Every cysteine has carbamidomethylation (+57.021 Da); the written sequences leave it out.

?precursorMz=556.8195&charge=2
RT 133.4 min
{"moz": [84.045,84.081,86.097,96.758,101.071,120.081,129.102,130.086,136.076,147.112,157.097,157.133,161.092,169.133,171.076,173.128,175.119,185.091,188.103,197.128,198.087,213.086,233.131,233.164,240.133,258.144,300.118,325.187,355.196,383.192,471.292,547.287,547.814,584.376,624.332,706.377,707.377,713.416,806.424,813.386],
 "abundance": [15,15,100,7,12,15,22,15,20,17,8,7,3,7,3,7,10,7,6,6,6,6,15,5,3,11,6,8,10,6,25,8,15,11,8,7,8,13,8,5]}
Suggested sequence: QSAIELPVQK 0.90
Modifications: none
Calculated monoisotopic mass: 1111.6237 Da
Precursor mass error: +0.6 ppm
Matched intensity: 65%
Backbone bonds with an ion: 4 of 9
Source protein: K Homology domain-containing protein (TRIADDRAFT_26766, B3S083)
Protein positions: 127-136
Precursor neutral mass: 1111.624 Da
Order not shown by the fragments: Q1-I4, P7-Q9
Peak annotations:
* 147.112 = y1 +K
* 471.292 = y4 +PVQ
* 584.376 = y5 +L
* 713.416 = y6 +E
* 129.102 = y1-18
* 130.086 = y1-17
* 258.144 = y2-17
* 198.087 = b2-18
* 383.192 = b4-17
* 624.332 = b6-18
* 101.071 = a1
* 188.103 = a2
* 547.814 = parent-18^2
* 169.133 = internal PV-28
* 197.128 = internal PV
* 325.187 = internal PVQ
* 84.045 = immonium E-18
* 84.081 = immonium K-17
* 86.097 = immonium L/I

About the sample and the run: Source organism: Trichoplax sp. H2. Recorded for this sample: material: whole animals. Digestion protease: trypsin. MS2 spectra: HCD, acquired on Q Exactive.